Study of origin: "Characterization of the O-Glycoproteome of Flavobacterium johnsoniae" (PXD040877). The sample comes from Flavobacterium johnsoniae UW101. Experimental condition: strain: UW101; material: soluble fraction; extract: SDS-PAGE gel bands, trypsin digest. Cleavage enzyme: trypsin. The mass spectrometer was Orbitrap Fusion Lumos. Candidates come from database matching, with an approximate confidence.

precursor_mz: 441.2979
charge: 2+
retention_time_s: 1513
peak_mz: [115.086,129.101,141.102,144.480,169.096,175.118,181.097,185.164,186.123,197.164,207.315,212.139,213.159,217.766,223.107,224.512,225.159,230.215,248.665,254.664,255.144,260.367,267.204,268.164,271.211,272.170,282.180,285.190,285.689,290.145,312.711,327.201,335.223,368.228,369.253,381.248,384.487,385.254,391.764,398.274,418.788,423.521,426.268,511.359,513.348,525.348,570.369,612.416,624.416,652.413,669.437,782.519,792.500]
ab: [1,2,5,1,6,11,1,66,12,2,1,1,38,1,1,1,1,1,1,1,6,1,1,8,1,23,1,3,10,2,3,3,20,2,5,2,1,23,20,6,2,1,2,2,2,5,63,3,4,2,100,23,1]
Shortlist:
1) VLVK[Carbamidomethyl]IPR | 35%
2) VIVK[Carbamidomethyl]IPR | 35%
3) another sequence or form | 30%
Leucine and isoleucine cannot be told apart here.
Interpreted peaks for the leading candidate: 175.12 -> y1 | 185.16 -> a2 | 213.16 -> b2 | 255.14 -> y2-NH3 | 272.17 -> y2 | 285.19 -> int. VK[Carbamidomethyl] | 285.69 -> y4²⁺ | 335.22 -> y5²⁺ | 368.23 -> y3-NH3 | 385.25 -> y3 | 391.76 -> y6²⁺ | 398.27 -> int. LVK[Carbamidomethyl] | 511.36 -> int. LVK[Carbamidomethyl]I | 570.37 -> y4 | 652.41 -> y5-NH3 | 669.44 -> y5 | 782.52 -> y6